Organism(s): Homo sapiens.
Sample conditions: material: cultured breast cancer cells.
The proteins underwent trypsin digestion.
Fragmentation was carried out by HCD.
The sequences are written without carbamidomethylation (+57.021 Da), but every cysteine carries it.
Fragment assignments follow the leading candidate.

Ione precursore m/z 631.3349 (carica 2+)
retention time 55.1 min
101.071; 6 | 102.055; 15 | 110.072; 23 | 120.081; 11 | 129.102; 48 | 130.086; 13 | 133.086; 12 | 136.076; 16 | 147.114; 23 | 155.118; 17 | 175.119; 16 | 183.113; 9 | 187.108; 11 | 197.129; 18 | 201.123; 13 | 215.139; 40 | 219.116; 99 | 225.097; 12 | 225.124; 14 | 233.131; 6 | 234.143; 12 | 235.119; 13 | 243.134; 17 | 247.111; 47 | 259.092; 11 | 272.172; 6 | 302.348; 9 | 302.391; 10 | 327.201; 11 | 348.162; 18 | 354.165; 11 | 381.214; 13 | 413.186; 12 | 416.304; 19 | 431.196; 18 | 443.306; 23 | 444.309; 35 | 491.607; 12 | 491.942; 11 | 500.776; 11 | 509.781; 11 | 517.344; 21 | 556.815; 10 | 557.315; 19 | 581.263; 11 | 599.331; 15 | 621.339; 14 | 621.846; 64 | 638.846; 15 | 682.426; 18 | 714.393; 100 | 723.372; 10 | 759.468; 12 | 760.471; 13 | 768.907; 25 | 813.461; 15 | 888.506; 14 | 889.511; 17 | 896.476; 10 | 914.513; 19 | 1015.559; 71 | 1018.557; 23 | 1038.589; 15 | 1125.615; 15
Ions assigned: immonium H = 110.072, immonium F = 120.081, y1-H2O = 129.102, y1-NH3 = 130.086, y1 = 147.114, b2-CH4SO = 183.113, a2 = 219.116, y2 = 234.143, b2 = 247.111, b3 = 348.162, y3 = 381.214, b4-H2O = 431.196, y5-H2O = 599.331, y6 = 714.393, y7 = 813.461, y8 = 914.513, y9 = 1015.559
Proposed peptides:
  M[+15.9949]VTTVPHVFSK (confidence 99%)
Theoretical neutral mass: 1260.6536 Da
Precursor mass error: +1.3 ppm
Protein match: Mitogen-activated protein kinase kinase kinase 1 (MAP3K1, Q13233)
Residues: 826-836
Taxon: Homo sapiens
Observed mass: 1260.655 Da
Order not shown by the fragments: M1-V2, P6-V8